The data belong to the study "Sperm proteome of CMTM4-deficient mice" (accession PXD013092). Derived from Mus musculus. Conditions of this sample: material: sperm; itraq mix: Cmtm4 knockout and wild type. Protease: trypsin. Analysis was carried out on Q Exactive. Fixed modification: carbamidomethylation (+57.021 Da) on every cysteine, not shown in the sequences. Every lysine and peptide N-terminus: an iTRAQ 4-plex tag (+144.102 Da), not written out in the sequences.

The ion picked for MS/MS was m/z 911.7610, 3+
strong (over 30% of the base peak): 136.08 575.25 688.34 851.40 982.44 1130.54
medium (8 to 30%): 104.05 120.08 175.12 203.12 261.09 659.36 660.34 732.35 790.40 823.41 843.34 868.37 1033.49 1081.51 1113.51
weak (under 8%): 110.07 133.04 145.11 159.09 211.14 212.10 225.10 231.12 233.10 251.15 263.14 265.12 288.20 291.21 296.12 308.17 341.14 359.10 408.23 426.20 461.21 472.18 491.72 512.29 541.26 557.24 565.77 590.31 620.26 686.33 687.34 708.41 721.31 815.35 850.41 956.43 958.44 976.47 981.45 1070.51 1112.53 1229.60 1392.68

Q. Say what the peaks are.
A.
175.12 y1
288.20 y2
512.29 y4
659.36 y5
790.40 y6
976.47 y8
1033.49 y9
1130.54 y10
565.77 y10^2
1229.60 y11
1392.68 y12
461.21 b3
575.25 b4
688.34 b5
851.40 b6
982.44 b7
1081.51 b8
408.23 y3-NH3
1112.53 y10-H2O
1113.51 y10-NH3
557.24 b4-H2O
660.34 a5
823.41 a6
203.12 int MV-CO
212.10 int PGG
225.10 int SH
231.12 int MV
233.10 int ME-CO
251.15 int HL
261.09 int ME
263.14 int YV
341.14 int PGGE
472.18 int PGGEM
104.05 imm(M)
110.07 imm(H)
120.08 imm(F)
136.08 imm(Y)
145.11 tag ion

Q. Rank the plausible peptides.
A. {"DNSNLYMVMEYVPGGEMFSHLR": "firm, 99%"}